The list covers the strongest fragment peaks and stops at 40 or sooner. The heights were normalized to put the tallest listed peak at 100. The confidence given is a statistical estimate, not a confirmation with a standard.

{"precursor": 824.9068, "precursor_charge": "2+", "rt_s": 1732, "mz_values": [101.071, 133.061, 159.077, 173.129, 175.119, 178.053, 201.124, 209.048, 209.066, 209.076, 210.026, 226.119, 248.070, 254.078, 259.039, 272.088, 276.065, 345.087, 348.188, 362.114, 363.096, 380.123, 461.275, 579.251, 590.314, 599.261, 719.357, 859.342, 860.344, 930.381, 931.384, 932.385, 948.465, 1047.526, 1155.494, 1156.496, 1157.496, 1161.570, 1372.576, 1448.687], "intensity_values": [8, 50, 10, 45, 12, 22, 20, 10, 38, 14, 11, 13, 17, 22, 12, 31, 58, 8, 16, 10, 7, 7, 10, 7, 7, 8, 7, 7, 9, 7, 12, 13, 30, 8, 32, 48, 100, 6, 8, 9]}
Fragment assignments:
y4 348.19
y5 461.28
y6 590.31
y7 719.36
y9 948.47
y10 1047.53
y11 1161.57
y14 1448.69
b2 201.12
a2 173.13
immonium Q 101.07
Peptide call: TVTGENVTQEELGGSK
P(correct): 99%
Next best: none in contention
Calculated monoisotopic mass: 1647.7952 Da
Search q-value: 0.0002
Order not fixed by the main ion series: T1-V2, T3-E5, T8-Q9, G13-K16
Further peaks fit a co-eluting peptide: DC[+57.0215]SQPQAEMTC[+57.0215]YR (2+), giving y1 175.12, b2 276.07, b3 363.10, y4 599.26, y6 859.34, y7 930.38, y9 1155.49

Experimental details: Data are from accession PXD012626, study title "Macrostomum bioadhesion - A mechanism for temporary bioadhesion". The sample under study is from Macrostomum lignano. Recorded for this sample: strain: DV1; material: tail tissue; extract: deglycosylated. Enzyme: trypsin. Acquisition details: instrument Q Exactive, fragmentation HCD.